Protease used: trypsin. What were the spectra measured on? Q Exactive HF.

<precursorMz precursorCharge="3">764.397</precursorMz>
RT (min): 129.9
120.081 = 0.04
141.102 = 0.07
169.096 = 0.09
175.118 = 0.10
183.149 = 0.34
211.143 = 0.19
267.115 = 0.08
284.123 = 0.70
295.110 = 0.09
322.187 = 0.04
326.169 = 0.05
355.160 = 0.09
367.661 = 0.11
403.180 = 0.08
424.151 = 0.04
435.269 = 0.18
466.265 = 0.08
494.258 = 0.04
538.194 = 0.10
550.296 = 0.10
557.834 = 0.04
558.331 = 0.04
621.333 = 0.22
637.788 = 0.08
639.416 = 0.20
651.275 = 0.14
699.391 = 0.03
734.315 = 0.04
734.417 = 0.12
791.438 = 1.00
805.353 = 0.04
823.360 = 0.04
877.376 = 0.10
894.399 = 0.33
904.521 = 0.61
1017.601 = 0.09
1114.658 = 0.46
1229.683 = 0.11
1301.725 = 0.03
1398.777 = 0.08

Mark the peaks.
y7 at 791.438, internal-PAD at 284.123, y8 at 904.521, y10 at 1114.658, internal-PI-CO at 183.149, b8 at 894.399, y5 at 621.333, internal-PI at 211.143, y3 at 435.269, b5 at 651.275, y6 at 734.417, y11 at 1229.683, b4 at 538.194, y4 at 550.296, b8-NH3 at 877.376, y1 at 175.118, b2 at 295.110, internal-AP at 169.096, y9 at 1017.601, internal-APAD at 355.160, a2 at 267.115, internal-AP-CO at 141.102, internal-DPI at 326.169, b3 at 424.151, b7 at 823.360, y10++ isotope at 558.331, Imm-F at 120.081, internal-PADPI at 494.258, b6-H2O at 734.315, b7-H2O at 805.353, y10++ at 557.834, y2 at 322.187, y13++ at 699.391

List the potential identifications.
1. M[Oxidation]FENITAAPADPILGLADLFR, 0.99